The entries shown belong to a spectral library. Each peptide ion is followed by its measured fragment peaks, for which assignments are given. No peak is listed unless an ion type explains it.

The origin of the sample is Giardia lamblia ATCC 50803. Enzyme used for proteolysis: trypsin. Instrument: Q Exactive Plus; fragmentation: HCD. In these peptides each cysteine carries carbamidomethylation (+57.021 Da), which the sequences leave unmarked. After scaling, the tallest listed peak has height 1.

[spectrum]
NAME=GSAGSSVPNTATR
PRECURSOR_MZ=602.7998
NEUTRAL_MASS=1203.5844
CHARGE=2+
#,Peak m/z,Rel. Int.,label
1,101.071,0.023,int. AG-CO
2,117.066,0.018,a2
3,129.066,0.030,int. AG
4,145.061,0.064,b2
5,159.076,0.020,int. SA
6,173.092,0.019,int. TA
7,175.119,0.051,y1
8,198.087,0.122,b3-H2O
9,216.098,0.043,b3
10,255.109,0.023,b4-H2O
11,273.119,0.039,b4
12,276.166,0.019,y2
13,313.150,0.037,int. PNT
14,330.177,0.044,y6^2
15,342.140,0.051,b5-H2O
16,347.203,0.017,y3
17,360.151,0.025,b5
18,384.188,0.038,int. PNTA
19,429.173,0.031,b6-H2O
20,528.244,0.036,b7-H2O
21,546.254,0.019,b7
22,642.326,0.037,y6-NH3
23,659.347,1.000,y6
24,758.416,0.120,y7
25,845.447,0.201,y8
26,932.481,0.102,y9
27,989.502,0.126,y10
P(correct): 99%

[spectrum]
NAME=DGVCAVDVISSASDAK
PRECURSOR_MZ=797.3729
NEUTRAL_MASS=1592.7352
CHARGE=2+
#,Peak m/z,Rel. Int.,label
1,129.102,1.000,y1-H2O
2,130.086,0.278,y1-NH3
3,133.043,0.680,imm C(cam)
4,147.113,0.378,y1
5,201.124,0.470,y2-NH3
6,244.130,0.252,a3
7,272.125,0.378,b3
8,331.143,0.325,int. VCA
9,503.191,0.359,b5
10,578.279,0.279,y6
11,665.310,0.630,y7
12,778.396,0.783,y8
13,877.460,0.250,y9
14,992.490,0.926,y10
15,1074.529,0.401,y11-NH3
16,1091.555,0.674,y11
17,1162.594,0.474,y12
18,1322.632,0.328,y13
P(correct): 99%

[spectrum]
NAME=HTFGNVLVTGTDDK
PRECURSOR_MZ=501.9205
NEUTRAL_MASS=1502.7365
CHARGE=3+
#,Peak m/z,Rel. Int.,label
1,110.072,0.205,imm H
2,120.081,1.000,imm F
3,129.102,0.350,y1-H2O
4,130.086,0.167,y1-NH3
5,147.113,0.288,y1
6,221.103,0.122,b2-H2O
7,239.114,0.132,b2
8,262.139,0.177,y2
9,443.200,0.165,b4
10,535.234,0.289,y5
11,557.245,0.444,b5
12,628.321,0.102,a6
13,636.282,0.518,y6
14,638.301,0.136,b6-H2O
15,656.313,0.630,b6
16,735.353,0.357,y7
17,769.400,0.177,b7
P(correct): 99%

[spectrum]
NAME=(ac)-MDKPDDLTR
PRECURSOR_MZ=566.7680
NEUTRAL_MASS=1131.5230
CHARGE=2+
#,Peak m/z,Rel. Int.,label
1,84.081,0.232,imm K-NH3
2,86.097,1.000,imm L/I
3,104.053,0.116,imm M
4,146.063,0.110,a1
5,174.058,0.104,b1
6,175.119,0.169,y1
7,244.129,0.215,y4-NH3^2
8,358.681,0.046,y6^2
9,389.250,0.092,y3
10,422.730,0.072,y7^2
11,504.277,0.113,y4
12,716.358,0.675,y6
13,959.479,0.048,y8
P(correct): 99%